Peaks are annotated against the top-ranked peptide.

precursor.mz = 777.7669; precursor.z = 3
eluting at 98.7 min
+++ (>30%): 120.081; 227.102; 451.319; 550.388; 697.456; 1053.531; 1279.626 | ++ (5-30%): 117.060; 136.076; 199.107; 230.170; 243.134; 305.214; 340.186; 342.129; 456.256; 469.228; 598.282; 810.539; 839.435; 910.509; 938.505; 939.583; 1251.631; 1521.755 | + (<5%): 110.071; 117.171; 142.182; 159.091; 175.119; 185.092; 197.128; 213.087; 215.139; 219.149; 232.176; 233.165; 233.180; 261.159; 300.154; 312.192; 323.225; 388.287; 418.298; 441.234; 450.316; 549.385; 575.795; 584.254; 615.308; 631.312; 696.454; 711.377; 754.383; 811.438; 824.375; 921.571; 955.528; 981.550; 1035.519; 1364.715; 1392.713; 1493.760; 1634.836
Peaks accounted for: 1053.531 b10; 451.319 y1; 550.388 y2; 1279.626 b12; 697.456 y3; 227.102 int. PE; 120.081 immonium F; 456.256 b4; 938.505 b9; 469.228 int. PEIE; 910.509 a9; 243.134 int. EI; 1521.755 b14; 839.435 b8; 810.539 y4; 340.186 int. PEI; 199.107 int. PE-CO; 598.282 int. PGTQVD; 342.129 int. DPE; 1251.631 a12; 939.583 y5; 305.214 tag ion; 215.139 int. EI-CO; 233.165 int. LF-CO; 575.795 b11++; 1392.713 b13; 711.377 b7; 1493.760 a14; 213.087 int. DP; 1035.519 b10-H2O; 631.312 b12-H2O++; 261.159 int. LF; 185.092 int. DP-CO; 1364.715 a13; 1634.836 b15; 300.154 b3; 811.438 a8; 921.571 y5-H2O
Candidate sequences:
1. [Acetyl]-SGLRPGTQVDPEIELFVK[TMTpro], 0.99
PTMs: acetylation on the N-terminus and a TMTpro tag on K18
Formula: C99[13C]7H172N24[15N]2O32
Bonds covered: 13 of 17
Protein match: Chloride intracellular channel protein 2 (CLIC2, O15247)
Location: 2-19
Taxon: Homo sapiens
Residues whose order the peaks leave open: S1-L3, P5-T7

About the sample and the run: Organism: Homo sapiens. Digested with trypsin. Measured on Orbitrap Exploris 480 (HCD).